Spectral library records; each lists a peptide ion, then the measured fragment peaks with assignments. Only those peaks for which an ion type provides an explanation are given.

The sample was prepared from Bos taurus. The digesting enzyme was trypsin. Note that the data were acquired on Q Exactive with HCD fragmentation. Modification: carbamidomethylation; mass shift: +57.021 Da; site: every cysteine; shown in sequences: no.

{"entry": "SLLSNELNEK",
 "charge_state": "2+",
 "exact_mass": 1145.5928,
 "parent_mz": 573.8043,
 "mz": [147.11, 173.13, 201.12, 258.14, 276.16, 314.21, 373.17, 390.20, 486.25, 503.28, 632.33, 746.37, 833.40, 946.48],
 "ab": [19, 100, 66, 16, 8, 9, 9, 14, 8, 17, 9, 22, 83, 66],
 "assignment": ["y(1)", "a(2)", "b(2)", "y(2)-H2O", "y(2)", "b(3)", "y(3)-NH3", "y(3)", "y(4)-NH3", "y(4)", "y(5)", "y(6)", "y(7)", "y(8)"]}
Certainty: high